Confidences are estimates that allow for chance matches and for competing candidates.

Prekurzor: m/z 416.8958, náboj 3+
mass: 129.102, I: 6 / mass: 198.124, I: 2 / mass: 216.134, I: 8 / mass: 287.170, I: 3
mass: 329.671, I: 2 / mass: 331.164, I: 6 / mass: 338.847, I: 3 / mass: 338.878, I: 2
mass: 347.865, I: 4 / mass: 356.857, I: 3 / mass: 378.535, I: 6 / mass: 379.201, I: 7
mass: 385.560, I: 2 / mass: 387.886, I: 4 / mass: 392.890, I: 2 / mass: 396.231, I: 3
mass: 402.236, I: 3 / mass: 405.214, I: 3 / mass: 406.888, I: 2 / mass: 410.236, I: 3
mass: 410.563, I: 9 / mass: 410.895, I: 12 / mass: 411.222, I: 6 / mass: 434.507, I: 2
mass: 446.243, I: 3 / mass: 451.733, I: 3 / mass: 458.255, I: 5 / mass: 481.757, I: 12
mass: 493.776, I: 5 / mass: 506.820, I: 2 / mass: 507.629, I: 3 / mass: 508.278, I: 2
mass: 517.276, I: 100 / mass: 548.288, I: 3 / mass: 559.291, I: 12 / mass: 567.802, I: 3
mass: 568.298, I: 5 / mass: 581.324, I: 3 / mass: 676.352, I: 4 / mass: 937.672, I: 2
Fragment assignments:
548.288	y4
676.352	y5 +Q
446.243	y7²⁺ +SK
481.757	y8²⁺ +A
517.276	y9²⁺ +A
581.324	y10²⁺ +K
387.886	y10³⁺
216.134	b2 +SK
287.170	b3 +A
493.776	b9²⁺
559.291	b10²⁺ +M
329.671	y5-H2O²⁺
508.278	y9-H2O²⁺
198.124	b2-H2O
410.895	precursor-H2O³⁺
411.222	precursor-NH3³⁺
Leading candidate: SKAASKQREML 0.99
Modified residues: none
Chemical formula: C51H93N17O17S
Share of listed intensity explained: 67%
Bonds covered: 8 of 10
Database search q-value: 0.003
Protein: Nuclear ubiquitous casein and cyclin-dependent kinase substrate 1 (NUCKS1, Q9H1E3)
Residues: 97-107
Taxon: Homo sapiens
Order not fixed by the main ion series: S5-K6, R8-E9

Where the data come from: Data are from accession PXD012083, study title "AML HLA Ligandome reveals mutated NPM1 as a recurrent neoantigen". Biological source: Homo sapiens. Conditions of this sample: material: peripheral blood mononuclear cells; clinical group: acute myeloid leukemia; extract: HLA-bound peptides (immunoprecipitation). Digestion protocol: none (no protease). The method of fragmentation was CID.